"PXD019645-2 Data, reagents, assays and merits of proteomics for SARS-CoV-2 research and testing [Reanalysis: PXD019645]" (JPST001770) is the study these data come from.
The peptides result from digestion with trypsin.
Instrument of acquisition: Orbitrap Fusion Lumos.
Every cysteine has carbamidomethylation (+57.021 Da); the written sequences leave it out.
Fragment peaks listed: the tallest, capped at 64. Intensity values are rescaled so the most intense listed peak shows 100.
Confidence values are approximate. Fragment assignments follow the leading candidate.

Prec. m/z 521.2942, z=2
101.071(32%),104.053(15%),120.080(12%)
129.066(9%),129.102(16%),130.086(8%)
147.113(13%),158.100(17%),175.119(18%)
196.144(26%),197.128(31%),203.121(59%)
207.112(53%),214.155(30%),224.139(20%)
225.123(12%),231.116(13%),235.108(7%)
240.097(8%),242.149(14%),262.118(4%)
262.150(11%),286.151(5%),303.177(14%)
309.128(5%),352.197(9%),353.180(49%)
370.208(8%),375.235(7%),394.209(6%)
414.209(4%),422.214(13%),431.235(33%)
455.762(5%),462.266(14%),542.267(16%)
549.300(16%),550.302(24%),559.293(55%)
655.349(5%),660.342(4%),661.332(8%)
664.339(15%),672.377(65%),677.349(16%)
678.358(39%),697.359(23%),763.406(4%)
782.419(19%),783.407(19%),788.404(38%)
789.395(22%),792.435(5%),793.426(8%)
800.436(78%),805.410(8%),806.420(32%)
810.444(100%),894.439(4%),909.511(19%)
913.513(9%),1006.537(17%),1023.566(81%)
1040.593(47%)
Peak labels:
175.119	y1 +R
303.177	y2 +Q
431.235	y3 +Q
559.293	y4 +Q
672.377	y5 +L
800.436	y6 +Q
913.513	y7 +L
242.149	b2 +QL
370.208	b3 +Q
286.151	y2-NH3
414.209	y3-NH3
542.267	y4-NH3
655.349	y5-NH3
783.407	y6-NH3
224.139	b2-H2O
225.123	b2-NH3
352.197	b3-H2O
353.180	b3-NH3
101.071	a1
214.155	a2
Candidate peptides:
1) QLQLQQQR: 0.99
Theoretical neutral mass: 1040.5727 Da
Intensity explained: 35%
Bond coverage: 7 of 7
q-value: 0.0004
Order taken from the database: none